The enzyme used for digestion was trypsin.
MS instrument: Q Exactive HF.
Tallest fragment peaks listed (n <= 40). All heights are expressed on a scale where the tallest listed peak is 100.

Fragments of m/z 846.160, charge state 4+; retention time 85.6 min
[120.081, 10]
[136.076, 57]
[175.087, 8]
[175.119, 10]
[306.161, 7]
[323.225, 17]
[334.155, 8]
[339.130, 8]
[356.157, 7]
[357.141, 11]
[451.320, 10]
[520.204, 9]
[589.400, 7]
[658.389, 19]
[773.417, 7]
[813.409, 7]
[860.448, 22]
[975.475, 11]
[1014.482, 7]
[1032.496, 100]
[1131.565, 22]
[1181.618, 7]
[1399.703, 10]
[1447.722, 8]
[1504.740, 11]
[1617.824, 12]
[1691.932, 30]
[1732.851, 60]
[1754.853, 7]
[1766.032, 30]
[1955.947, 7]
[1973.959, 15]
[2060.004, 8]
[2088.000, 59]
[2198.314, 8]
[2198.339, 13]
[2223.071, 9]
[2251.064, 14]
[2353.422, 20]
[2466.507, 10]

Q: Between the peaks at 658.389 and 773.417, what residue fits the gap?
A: The gap is 115.028, which matches aspartate (D), residue mass 115.027.

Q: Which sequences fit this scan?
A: [TMTpro]-FWEVISDEHGIDPSGNYVGDSDLQLER 99%

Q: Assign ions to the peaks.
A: 120.08 is immonium F; 136.08 is immonium Y; 175.12 is y1; 356.16 is PSGN internal; 357.14 is DPSG internal; 658.39 is y5; 773.42 is y6; 860.45 is y7; 975.48 is y8; 1014.48 is y9-H2O; 1032.50 is y9; 1131.57 is y10; 1181.62 is b7; 1447.72 is b9; 1504.74 is b10; 1617.82 is b11; 1732.85 is b12; 1955.95 is b15-H2O; 1973.96 is b15; 2060.00 is a16; 2088.00 is b16; 2223.07 is a17; 2251.06 is b17